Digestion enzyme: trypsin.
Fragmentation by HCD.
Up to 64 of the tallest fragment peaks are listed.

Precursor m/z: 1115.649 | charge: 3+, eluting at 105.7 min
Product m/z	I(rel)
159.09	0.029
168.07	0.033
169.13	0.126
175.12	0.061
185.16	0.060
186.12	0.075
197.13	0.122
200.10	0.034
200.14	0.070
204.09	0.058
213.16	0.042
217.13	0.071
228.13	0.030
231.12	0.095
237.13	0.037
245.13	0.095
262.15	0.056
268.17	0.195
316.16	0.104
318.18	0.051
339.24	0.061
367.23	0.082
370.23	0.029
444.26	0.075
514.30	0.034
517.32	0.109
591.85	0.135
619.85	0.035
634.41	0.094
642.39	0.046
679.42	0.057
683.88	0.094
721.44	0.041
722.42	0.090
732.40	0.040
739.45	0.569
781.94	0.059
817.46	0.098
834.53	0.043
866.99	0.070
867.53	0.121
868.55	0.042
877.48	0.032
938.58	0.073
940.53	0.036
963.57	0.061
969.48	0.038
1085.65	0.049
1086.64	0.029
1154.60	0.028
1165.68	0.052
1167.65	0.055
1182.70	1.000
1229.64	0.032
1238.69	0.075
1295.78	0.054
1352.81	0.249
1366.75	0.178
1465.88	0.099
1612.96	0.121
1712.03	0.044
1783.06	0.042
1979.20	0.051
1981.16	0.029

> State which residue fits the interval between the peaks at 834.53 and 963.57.
The gap equals 129.04 and corresponds to glutamate (E), which has a residue mass of 129.04.

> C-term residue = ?
R (arginine).

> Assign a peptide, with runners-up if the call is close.
VLGKHVSLEGFAQPVAVFLGIPFAKPPLGSLR
Assignment confidence: 99%
Other possibilities: none close

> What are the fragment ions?
y11 = 1182.70 | y7 = 739.45 | y13 = 1352.81 | internal PVA = 268.17 | b13 = 1366.75 | y11 2+ = 591.85 | internal PV-CO = 169.13 | internal PV = 197.13 | y15 = 1612.96 | b5-H2O = 517.32 | internal PFA = 316.16 | y14 = 1465.88 | b16 2+ = 817.46 | internal PF = 245.13 | b6 = 634.41 | b13 2+ = 683.88 | y7-NH3 = 722.42 | internal PVAV = 367.23 | b12 = 1238.69 | internal GK = 186.12 | internal PFAK = 444.26 | y9 = 938.58 | internal PF-CO = 217.13 | b17 2+ = 866.99 | internal AK = 200.14 | b9 = 963.57 | y1 = 175.12 | a2 = 185.16 | b15 2+ = 781.94 | b11 = 1167.65 | y12 = 1295.78 | y11-NH3 = 1165.68 | internal AVF = 318.18 | y19 = 1979.20 | y10 = 1085.65 | y6 = 642.39 | y16 = 1712.03 | b8 = 834.53 | y17 = 1783.06 | b2 = 213.16 | b7 = 721.44 | b14 2+ = 732.40 | internal HV = 237.13 | b18 2+ = 940.53 | b12 2+ = 619.85 | internal PVAVF = 514.30 | internal AQ = 200.10 | y7 2+ = 370.23

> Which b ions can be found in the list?
b2, b6, b7, b8, b9, b11, b12, b13, b14, b15, b16, b17 and b18.

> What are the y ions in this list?
y1, y6, y7, y9, y10, y11, y12, y13, y14, y15, y16, y17 and y19.

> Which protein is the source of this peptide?
Carboxylic ester hydrolase (LOC100050685, A0A9L0SFT5), residues 34 to 65.

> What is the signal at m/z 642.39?
m/z 642.39 is identified as y6, representing the last 6 residues (PLGSLR), charge 1+.